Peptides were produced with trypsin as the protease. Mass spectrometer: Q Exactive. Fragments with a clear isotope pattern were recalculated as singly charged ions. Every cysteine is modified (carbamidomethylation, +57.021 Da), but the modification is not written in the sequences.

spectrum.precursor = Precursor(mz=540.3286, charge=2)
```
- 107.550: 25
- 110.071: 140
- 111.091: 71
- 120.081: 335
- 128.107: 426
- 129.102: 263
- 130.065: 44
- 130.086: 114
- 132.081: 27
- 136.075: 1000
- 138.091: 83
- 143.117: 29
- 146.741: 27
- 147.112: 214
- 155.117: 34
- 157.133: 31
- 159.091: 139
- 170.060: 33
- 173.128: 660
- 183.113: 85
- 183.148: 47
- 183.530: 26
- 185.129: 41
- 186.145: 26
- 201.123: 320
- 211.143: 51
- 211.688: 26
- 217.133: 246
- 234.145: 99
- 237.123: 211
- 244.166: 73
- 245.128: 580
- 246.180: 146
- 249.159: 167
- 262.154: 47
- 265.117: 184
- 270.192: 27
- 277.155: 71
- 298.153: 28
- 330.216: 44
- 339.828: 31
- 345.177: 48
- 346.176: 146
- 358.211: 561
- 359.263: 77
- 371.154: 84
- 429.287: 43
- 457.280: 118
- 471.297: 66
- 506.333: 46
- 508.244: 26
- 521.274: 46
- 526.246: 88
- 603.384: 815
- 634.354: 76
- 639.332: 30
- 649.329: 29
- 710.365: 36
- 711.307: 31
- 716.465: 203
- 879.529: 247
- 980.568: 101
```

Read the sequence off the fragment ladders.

The precursor is at m/z 540.3286, its charge is 2+, and its neutral mass is 1078.643 Da.

y-ion ladder, read starting at the C-terminus, from H2O plus a proton (19.018):
y1 147.112: +128.094 = K
y2 246.180: +99.068 = V
y3 359.263: +113.083 = L/I
y4 506.333: +147.070 = F
y5 603.384: +97.051 = P
y6 716.465: +113.081 = L/I
y7 879.529: +163.064 = Y
y8 980.568: +101.039 = T
Remainder from the last y ion to MH+: 99.08 = V

The peptide VTYLPFIVK is the match, with a theoretical mass of 1078.643 Da. Note that the steps do not separate L from I.

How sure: 99%
Labelled peaks: 120.081 [immonium F], 129.102 [y1-H2O], 130.086 [y1-NH3], 136.075 [immonium Y], 147.112 [y1], 173.128 [a2], 183.113 [b2-H2O], 183.148 [LP-CO internal], 201.123 [b2], 211.143 [LP internal], 217.133 [PF-CO internal], 237.123 [TY-CO internal], 245.128 [PF internal], 246.180 [y2], 249.159 [YL-CO internal], 265.117 [TY internal], 277.155 [YL internal], 346.176 [b3-H2O], 358.211 [LPF internal], 359.263 [y3], 457.280 [PFIV internal], 471.297 [LPFI internal], 506.333 [y4], 521.274 [YLPF internal], 603.384 [y5], 716.465 [y6], 879.529 [y7], 980.568 [y8]